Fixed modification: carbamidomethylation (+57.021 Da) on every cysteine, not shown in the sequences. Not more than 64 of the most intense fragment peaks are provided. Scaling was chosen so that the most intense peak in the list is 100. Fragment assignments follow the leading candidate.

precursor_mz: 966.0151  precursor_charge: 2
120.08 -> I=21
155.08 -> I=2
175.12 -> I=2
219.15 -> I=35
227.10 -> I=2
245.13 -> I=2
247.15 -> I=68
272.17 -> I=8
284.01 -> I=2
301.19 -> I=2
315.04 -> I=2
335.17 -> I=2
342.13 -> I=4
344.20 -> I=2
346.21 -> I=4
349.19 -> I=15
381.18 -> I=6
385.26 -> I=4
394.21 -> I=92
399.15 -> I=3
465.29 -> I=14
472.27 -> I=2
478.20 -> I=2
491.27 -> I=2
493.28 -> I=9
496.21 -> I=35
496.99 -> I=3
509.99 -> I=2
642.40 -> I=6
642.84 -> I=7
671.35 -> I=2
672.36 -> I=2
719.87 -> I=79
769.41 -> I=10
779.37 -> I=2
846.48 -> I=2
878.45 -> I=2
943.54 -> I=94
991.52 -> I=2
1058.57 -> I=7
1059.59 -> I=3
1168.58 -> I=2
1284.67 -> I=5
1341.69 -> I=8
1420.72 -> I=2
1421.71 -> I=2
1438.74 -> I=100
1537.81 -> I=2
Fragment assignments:
175.12: y1
272.17: y2
385.26: y3
642.40: y6
846.48: y8
943.54: y9
472.27: y9^2
1058.57: y10
1284.67: y12
642.84: y12^2
1341.69: y13
671.35: y13^2
1438.74: y14
719.87: y14^2
1537.81: y15
769.41: y15^2
247.15: b2
394.21: b3
493.28: b4
1420.72: y14-H2O
1421.71: y14-NH3
219.15: a2
465.29: a4
155.08: int(PG)
227.10: int(PE)
342.13: int(PED)
344.20: int(FVP)
346.21: int(VFV)
381.18: int(PGPE)
399.15: int(GPED)
496.21: int(PGPED)
120.08: imm F
Call: FVFVPGPEDPGFGSILPR
Confidence: firm, 99%
Other contenders: none close
Mods: none
Calculated mass: 1929.9989 Da
Precursor mass error: +8.7 ppm
Intensity explained: 93%
Bond coverage: 12 of 17
Precursor neutral mass: 1930.016 Da
Residues the ladder does not order: F1-V2, P7-E8, G11-F12, G13-I15

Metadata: The sample derives from Homo sapiens. Peptides were generated by digestion with trypsin. Frag. method: HCD.